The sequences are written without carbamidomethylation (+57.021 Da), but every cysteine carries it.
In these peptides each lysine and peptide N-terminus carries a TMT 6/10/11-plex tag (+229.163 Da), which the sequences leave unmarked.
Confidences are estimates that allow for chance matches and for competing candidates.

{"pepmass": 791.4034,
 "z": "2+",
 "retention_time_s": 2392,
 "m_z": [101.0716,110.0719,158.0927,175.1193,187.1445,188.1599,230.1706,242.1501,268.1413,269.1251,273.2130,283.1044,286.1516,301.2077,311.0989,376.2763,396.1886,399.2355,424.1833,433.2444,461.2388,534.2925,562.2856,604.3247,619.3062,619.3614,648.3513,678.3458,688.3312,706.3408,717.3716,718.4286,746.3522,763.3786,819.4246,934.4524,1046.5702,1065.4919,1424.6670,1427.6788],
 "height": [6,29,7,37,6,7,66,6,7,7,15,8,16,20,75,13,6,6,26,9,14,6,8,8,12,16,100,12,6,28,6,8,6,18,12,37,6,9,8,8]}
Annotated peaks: 175.1193 = y_1 +R, 648.3513 = y_5, 763.3786 = y_6 +N[Deamidated], 301.2077 = b_1 +A, 461.2388 = b_2 +C, 562.2856 = b_3 +T, 619.3062 = b_4 +G, 706.3408 = b_5 +S, 819.4246 = b_6 +L, 934.4524 = b_7 +N[Deamidated], 1065.4919 = b_8 +M, 158.0927 = y_1-NH3, 286.1516 = y_2-NH3, 399.2355 = y_3-NH3, 746.3522 = y_6-NH3, 688.3312 = b_5-H2O, 273.2130 = a_1, 433.2444 = a_2, 534.2925 = a_3, 678.3458 = a_5, 242.1501 = LQ internal, 101.0716 = immonium Q, 230.1706 = cleaved tag
Peptide candidates:
  ACTGSLN[Deamidated]MTLQR [very strong, 99%]
Mods: deamidation on N7 | Chemical formula: C61[13C]4H113N18[15N]O22S2 | Monoisotopic mass: 1580.7854 Da | Cleavages seen: 9 of 11 | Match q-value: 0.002 | Precursor neutral mass: 1580.792 Da

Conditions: Biological source: Mus musculus. Sample conditions: material: skeletal muscle. Digestion: trypsin. Mass spectrometer used: Q Exactive HF.